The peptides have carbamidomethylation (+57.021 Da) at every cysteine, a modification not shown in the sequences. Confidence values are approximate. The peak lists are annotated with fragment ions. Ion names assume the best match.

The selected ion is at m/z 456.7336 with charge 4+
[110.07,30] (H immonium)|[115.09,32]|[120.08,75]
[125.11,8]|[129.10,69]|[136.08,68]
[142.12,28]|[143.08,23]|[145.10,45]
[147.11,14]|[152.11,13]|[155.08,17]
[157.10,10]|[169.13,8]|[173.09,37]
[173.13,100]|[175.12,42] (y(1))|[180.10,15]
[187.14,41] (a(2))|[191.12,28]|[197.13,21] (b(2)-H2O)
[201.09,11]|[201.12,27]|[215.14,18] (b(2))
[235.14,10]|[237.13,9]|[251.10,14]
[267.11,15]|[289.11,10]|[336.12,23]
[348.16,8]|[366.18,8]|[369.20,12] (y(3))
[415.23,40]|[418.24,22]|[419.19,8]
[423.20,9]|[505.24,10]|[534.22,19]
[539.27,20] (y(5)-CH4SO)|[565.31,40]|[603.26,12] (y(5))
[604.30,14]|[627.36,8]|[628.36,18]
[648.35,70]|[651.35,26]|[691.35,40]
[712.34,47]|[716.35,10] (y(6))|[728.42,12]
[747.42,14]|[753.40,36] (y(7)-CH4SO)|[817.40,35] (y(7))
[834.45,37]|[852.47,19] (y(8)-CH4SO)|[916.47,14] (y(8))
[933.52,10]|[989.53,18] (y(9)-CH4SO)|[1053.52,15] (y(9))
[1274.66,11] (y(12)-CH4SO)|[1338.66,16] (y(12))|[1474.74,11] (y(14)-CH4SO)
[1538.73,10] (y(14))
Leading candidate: LTAAEGVEHVTISM(ox)GHR, very high, 99%
Elemental formula: C76H126N24O26S | Monoisotopic mass: 1822.8996 Da | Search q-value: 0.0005 | Protein: Probable 2-oxoglutarate dehydrogenase E1 component DHKTD1 homolog, mitochondrial (LOC118269921, A0A9R0F6R4) | Location: 208-224 | Species: Spodoptera frugiperda | Order not fixed by the main ion series: L1-T2, A4-E5, G6-E8, S13-M14, G15-H16

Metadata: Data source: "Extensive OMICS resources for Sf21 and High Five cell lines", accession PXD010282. Species in the dataset: Spodoptera frugiperda and Trichoplusia ni. The sample: strain: Sf21; material: cells; extract: tryptic peptides, high pH reversed-phase prefractionated; method: MaxQuant Andromeda peak list, HCD FTMS. Protein cleavage by trypsin. Multiply charged fragments may be listed at their singly charged m/z, since the data were charge-deconvoluted.